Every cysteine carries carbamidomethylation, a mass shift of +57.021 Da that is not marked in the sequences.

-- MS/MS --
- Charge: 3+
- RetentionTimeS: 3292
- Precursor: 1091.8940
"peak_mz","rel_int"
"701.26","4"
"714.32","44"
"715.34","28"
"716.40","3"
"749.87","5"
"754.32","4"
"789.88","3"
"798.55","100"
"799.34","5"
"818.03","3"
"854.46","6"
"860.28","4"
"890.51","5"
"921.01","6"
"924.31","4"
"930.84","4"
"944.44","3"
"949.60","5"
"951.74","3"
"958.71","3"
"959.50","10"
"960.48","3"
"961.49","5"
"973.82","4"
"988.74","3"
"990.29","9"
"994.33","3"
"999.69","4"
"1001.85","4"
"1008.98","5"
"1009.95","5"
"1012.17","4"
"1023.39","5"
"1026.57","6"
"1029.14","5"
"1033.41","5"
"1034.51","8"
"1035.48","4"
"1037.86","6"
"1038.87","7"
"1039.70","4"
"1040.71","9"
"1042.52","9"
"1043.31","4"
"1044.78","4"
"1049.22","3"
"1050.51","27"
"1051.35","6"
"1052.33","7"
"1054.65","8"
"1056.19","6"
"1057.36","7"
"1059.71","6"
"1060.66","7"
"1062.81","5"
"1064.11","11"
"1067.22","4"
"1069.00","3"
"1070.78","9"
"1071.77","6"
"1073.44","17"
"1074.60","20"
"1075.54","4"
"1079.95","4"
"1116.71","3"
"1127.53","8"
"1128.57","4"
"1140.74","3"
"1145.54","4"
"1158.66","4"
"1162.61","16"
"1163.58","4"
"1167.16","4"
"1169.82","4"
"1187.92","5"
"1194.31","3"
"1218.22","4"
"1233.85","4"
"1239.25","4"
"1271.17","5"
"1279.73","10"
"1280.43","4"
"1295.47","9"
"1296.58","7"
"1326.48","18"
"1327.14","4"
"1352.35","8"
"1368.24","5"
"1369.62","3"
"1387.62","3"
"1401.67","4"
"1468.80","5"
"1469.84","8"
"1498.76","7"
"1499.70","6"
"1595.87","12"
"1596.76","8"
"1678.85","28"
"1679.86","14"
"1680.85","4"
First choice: FPGFSSPAPAPAPAPASGAPPPAAPAAEEAPPKPR
Conf.: 90%
Alternative assignments: none close
Formula: C151H225N39O43
Monoisotopic mass: 3272.6618 Da
Matched intensity: 32%
Cleavages seen: 8 of 34
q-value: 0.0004
Peak annotations:
798.55,y16++
1678.85,b19+
1326.48,y29++
1162.61,y11+
1679.86,b19+ 13C
1595.87,y16+
959.50,b10+
990.29,y21++
1127.53,b12+
1596.76,y16+ 13C
1498.76,y15+
1499.70,y15+ 13C
1128.57,b12+ 13C
1163.58,y11+ 13C
1401.67,y14+
960.48,b10+ 13C

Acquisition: The sample was digested using trypsin. These are CID spectra. The fragment scans are low resolution (about ±0.5 m/z).